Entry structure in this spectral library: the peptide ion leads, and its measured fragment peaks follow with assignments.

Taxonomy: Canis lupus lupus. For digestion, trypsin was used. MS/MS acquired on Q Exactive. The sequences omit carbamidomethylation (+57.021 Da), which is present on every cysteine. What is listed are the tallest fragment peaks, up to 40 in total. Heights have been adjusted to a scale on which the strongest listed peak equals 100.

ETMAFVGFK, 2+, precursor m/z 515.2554
72.081 26 imm V
84.044 9 imm E-H2O
84.081 10 imm K-NH3
86.097 69
102.055 12 a1
104.053 35 imm M
120.080 100 imm F
129.102 14 y1-H2O
130.086 8 y1-NH3
136.075 9
140.070 12
147.112 18 y1
175.118 11
185.091 14
199.180 10
203.102 19 a2
213.086 12 b2-H2O
217.096 9
231.096 28 b2
235.107 16
263.101 14
326.710 7
329.192 19
344.126 15 b3-H2O
351.201 24 y3
378.128 9
415.162 10 b4-H2O
442.276 16
450.269 17 y4
460.286 8
555.362 10
573.370 18
597.337 24 y5
652.412 69
668.375 31 y6
686.454 19
767.439 17
799.410 15 y7
799.540 13
882.464 16
Reliability: secure

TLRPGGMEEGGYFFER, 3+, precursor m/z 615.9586
127.086 19
129.102 31
136.075 100 imm Y
147.112 25
157.133 15
159.076 23
169.133 17
173.127 21
175.118 42 y1
181.096 18
183.148 16
185.091 14
187.143 30 a2
193.096 33
201.122 26
371.237 14 b3
451.228 31 y3
507.241 44
582.333 29 b6
598.294 62 y4
619.303 19
661.321 19
685.379 23 a7
713.372 32 b7
748.348 16
759.394 15
760.397 16
761.375 22
770.393 26
816.365 15 y14 2+
817.467 21
818.369 24
842.416 33 b8
858.404 16
874.438 33
875.409 73 y7
908.470 24
1004.443 25 y8
1028.497 15
1085.500 16 b11
Reliability: secure

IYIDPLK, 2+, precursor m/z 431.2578
67.499 3
69.070 4
70.065 9 imm P
72.081 1
74.060 4
84.045 4
84.081 3 imm K-NH3
86.097 100 imm L/I
91.058 2
98.984 3
99.055 1
117.066 2
120.080 3
129.102 5 y1-H2O
130.086 4 y1-NH3
136.075 36 imm Y
145.060 1
147.112 13 y1
175.118 1
183.148 7 PL-CO internal
185.128 1
208.952 1
211.143 7 PL internal
221.127 2
228.097 2
249.159 30 a2
260.196 4 y2
277.153 8 b2
326.170 4 IDP internal
339.238 2 y3-H2O
344.976 3
357.248 58 y3
385.233 2
392.181 3 YID internal
470.333 4
472.274 10 y4
489.233 2 YIDP internal
585.359 22 y5
617.402 3
748.421 28 y6
Reliability: secure

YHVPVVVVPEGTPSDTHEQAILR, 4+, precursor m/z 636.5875
175.118 11 y1
197.128 8 VP internal
199.107 28 TP internal
227.102 30 PE internal
284.124 17 PEG internal
296.195 11 VPV internal
301.128 38 b2
367.160 16
385.170 30 PEGT internal
395.264 19 VPVV internal
397.730 9 b7 2+
400.196 85 b3
472.324 8 y4
484.269 16 y8 2+
494.332 9 PVVVV internal
499.264 13
544.935 11
550.939 55 y15 3+
596.317 27 b5
600.382 14 y5
624.820 10 y11-H2O 2+
633.823 100 y11 2+
667.390 7 a6
695.385 99 b6
703.852 24 y13-H2O 2+
712.857 33 y13 2+
729.423 24 y6
766.457 8 a7
768.371 16 y14-H2O 2+
777.381 21 y14 2+
794.453 89 b7
816.898 25 y15-H2O 2+
825.904 89 y15 2+
866.487 17 y7
893.520 21 b8
967.530 20 y8
1082.561 7 y9
1169.594 12 y10
1266.639 78 y11
1424.705 10 y13
Reliability: secure

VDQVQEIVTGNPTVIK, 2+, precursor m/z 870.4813
129.102 12 y1-H2O
130.086 10 y1-NH3
136.075 15
147.112 12 y1
200.138 9 QV-CO internal
215.102 15 b2
228.134 11 QV internal
244.091 19 DQ internal
250.117 30
258.107 13 QE internal
260.196 15 y2
278.111 17
343.160 100 b3
357.174 11 VQE internal
369.173 12
371.192 9 QEI internal
390.215 11
442.225 23 b4
471.219 9 DQVQ internal
482.260 13
557.363 38 y5
570.283 14 b5
600.263 13
699.330 17 b6
728.428 29 y7
812.407 11 b7
829.475 55 y8
928.541 63 y9
934.466 25
1041.626 43 y10
1047.547 24
1118.583 14
1170.667 41 y11
1247.632 11
1281.705 21 y12-NH3
1298.724 46 y12
1362.662 10
1397.790 12 y13
1412.773 11
1463.693 18
Reliability: secure